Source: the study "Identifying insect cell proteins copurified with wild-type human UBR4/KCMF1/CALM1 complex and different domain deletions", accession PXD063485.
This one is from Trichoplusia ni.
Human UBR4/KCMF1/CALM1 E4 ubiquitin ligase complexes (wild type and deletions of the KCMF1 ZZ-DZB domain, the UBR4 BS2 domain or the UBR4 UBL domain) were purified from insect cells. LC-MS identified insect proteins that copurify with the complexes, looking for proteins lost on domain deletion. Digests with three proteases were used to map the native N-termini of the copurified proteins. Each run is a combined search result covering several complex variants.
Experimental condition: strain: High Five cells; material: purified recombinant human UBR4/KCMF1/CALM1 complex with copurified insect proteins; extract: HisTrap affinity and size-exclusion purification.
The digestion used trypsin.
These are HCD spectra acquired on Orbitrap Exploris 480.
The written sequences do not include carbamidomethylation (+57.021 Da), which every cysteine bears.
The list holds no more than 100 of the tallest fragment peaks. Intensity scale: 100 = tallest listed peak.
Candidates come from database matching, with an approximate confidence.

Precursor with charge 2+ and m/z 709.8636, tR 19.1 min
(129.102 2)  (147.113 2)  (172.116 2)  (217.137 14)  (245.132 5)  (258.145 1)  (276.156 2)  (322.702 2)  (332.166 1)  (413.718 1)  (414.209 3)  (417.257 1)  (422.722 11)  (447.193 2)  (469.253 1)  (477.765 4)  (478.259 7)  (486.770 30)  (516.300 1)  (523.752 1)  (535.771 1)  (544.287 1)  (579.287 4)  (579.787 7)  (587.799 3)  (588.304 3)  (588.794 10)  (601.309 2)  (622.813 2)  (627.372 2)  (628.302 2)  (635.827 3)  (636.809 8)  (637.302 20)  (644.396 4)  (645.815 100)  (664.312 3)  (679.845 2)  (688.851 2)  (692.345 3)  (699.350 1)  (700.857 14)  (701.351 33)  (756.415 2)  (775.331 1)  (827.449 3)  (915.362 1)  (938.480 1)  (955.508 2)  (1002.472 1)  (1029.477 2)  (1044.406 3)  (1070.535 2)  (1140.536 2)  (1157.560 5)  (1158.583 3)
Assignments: 147.113 (y1), 417.257 (y3), 644.396 (y5), 486.770 (y8++), 544.287 (y9++), 587.799 (y10++), 245.132 (b2), 332.166 (b3), 447.193 (b4), 775.331 (b7), 1002.472 (b9), 579.787 (b10++), 636.809 (b11++), 129.102 (y1-H2O), 627.372 (y5-NH3), 756.415 (y6-NH3), 827.449 (y7-NH3), 955.508 (y8-NH3), 477.765 (y8-H2O++), 478.259 (y8-NH3++), 1070.535 (y9-NH3), 535.771 (y9-NH3++), 1157.560 (y10-NH3), 579.287 (y10-NH3++), 635.827 (y11-NH3++), 628.302 (b11-NH3++), 217.137 (a2), 700.857 (p-H2O++), 701.351 (p-NH3++), 588.304 (y10++ M+1)
Possible sequences:
1. MLSDQAEARRNK: confident
Modified residues: none; Elemental formula: C56H99N21O20S; Theoretical neutral mass: 1417.7096 Da; Precursor mass error: +2.1 ppm; Intensity explained: 48%; Cleavages seen: 7 of 11; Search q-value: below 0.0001; Protein match: Ribosomal protein L19 (LOC113496638, A0A7E5VTX2)